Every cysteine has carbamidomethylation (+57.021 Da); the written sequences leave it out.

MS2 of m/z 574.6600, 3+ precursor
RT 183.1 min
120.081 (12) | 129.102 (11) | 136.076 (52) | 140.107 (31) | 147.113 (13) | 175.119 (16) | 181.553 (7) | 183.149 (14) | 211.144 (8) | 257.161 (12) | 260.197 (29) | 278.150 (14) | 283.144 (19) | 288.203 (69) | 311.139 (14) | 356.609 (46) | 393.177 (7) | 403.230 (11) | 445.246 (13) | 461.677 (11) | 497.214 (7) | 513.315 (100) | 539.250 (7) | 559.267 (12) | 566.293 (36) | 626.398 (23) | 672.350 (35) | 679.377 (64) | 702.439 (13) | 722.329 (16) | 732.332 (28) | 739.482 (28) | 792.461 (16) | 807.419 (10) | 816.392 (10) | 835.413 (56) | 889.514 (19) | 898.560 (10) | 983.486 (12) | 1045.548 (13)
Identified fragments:
- 175.119: y1 +R
- 513.315: y4 +PLQ
- 257.161: y4²⁺
- 626.398: y5 +L
- 739.482: y6 +L
- 311.139: b2 +FY
- 539.250: b4 +ID
- 983.486: b7 +PYK[Propionyl]
- 283.144: a2
- 445.246: int. PYK[Propionyl]
- 120.081: immonium F
- 136.076: immonium Y
Best candidate: FYIDPYK[Propionyl]LLPLQR
How sure: 90%
Could also be: -
Chemical formula: C85H128N18O20; Bonds covered: 6 of 12; Neutral mass: 1720.958 Da; Order not shown by the fragments: F1-Y2, I3-D4, P5-K7, P10-Q12

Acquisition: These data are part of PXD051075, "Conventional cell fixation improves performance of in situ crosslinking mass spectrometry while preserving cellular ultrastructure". The study's record names Escherichia coli and Homo sapiens. The sample: strain: A549; material: cells; treatment: no fixation; dose: 1 mM labeling reagent; time: 30 min labeling; medium: Ham's F-12K with 10% FBS. The sample was digested using trypsin. Instrument: Orbitrap Eclipse; fragmentation: HCD.